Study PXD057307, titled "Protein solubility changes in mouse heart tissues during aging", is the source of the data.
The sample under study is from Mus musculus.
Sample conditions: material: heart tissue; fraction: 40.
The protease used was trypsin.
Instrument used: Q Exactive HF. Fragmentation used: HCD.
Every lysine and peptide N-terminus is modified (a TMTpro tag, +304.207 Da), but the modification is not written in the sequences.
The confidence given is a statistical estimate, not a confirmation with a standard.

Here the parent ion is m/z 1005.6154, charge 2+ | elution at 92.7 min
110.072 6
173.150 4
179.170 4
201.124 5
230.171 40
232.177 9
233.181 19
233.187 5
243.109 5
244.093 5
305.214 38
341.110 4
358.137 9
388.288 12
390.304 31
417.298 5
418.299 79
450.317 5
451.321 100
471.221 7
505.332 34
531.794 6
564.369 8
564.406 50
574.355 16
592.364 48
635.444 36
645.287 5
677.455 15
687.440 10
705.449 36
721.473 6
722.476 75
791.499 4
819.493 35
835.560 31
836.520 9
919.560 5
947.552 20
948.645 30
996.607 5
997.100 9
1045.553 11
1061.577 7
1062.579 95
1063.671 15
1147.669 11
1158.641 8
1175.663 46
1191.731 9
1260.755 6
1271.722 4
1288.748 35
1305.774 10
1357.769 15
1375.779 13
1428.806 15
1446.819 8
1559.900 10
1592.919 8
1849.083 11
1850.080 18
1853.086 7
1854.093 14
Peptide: LSSLNQDLLSALK
How sure: 0.99
Could also be: none in contention
Monoisotopic mass: 2009.2018 Da; Backbone bonds with an ion: 12 of 12; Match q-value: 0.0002; Species: Mus musculus
Peak identities: int SL = 201.124, int NQ = 243.109, int QD = 244.093, cleaved tag = 305.214, int NQD = 358.137, a1 = 390.304, b1 = 418.299, y1 = 451.321, int LNQD = 471.221, b2 = 505.332, a3 = 564.369, y2 = 564.406, b3-H2O = 574.355, b3 = 592.364, y3 = 635.444, a4 = 677.455, b4-H2O = 687.440, b4 = 705.449, y4 = 722.476, a5 = 791.499, b5 = 819.493, y5 = 835.560, a6 = 919.560, b6 = 947.552, y6 = 948.645, precursor-H2O(2+) = 996.607, precursor-NH3(2+) = 997.100, b7-NH3 = 1045.553, b7 = 1062.579, y7 = 1063.671, a8 = 1147.669, b8-NH3 = 1158.641, b8 = 1175.663, y8 = 1191.731, a9 = 1260.755, b9-NH3 = 1271.722, b9 = 1288.748, y9 = 1305.774, b10-H2O = 1357.769, b10 = 1375.779, b11-H2O = 1428.806, b11 = 1446.819, b12 = 1559.900, y12 = 1592.919